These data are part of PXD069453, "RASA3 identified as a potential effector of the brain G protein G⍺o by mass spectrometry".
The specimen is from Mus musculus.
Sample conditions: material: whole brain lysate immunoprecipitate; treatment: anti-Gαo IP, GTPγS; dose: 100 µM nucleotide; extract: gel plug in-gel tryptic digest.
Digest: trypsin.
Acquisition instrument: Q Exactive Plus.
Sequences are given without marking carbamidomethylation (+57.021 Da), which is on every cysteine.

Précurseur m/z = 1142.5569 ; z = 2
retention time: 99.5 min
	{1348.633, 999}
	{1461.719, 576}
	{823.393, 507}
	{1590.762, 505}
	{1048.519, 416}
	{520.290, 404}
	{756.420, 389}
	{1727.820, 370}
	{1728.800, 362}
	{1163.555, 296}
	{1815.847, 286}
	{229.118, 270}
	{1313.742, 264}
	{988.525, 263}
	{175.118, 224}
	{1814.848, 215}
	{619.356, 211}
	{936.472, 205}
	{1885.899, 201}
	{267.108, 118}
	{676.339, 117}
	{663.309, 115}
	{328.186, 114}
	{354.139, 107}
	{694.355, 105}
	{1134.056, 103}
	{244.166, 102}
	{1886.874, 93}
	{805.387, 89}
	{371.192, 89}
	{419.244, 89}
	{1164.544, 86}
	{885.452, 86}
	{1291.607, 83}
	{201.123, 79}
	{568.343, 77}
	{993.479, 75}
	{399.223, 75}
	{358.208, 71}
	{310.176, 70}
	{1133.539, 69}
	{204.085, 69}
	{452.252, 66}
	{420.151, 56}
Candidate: EVVAASHELGQDYEHVTMLR
Assignment confidence: near certain, 99%
Elemental formula: C98H154N28O33S | Precursor error: +1.7 ppm | Cleavages seen: 17 of 19 | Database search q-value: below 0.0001 | Taxon: Mus musculus | Precursor neutral mass: 2283.099 Da
Interpreted peaks:
175.12 y1+
201.12 a2+
229.12 b2+
267.11 internal HE
310.18 b3-H2O+
328.19 b3+
354.14 internal SHE
399.22 b4+
419.24 y3+
452.25 b5-H2O+
520.29 y4+
619.36 y5+
676.34 b7-H2O+
694.36 b7+
756.42 y6+
805.39 b8-H2O+
823.39 b8+
885.45 y7+
936.47 b9+
1048.52 y8+
1133.54 precursor-H2O++
1134.06 precursor-NH3++
1163.56 y9+
1291.61 y10+
1348.63 y11+
1461.72 y12+
1590.76 y13+
1727.82 y14+
1814.85 y15+
1815.85 y15+ 13C
1885.90 y16+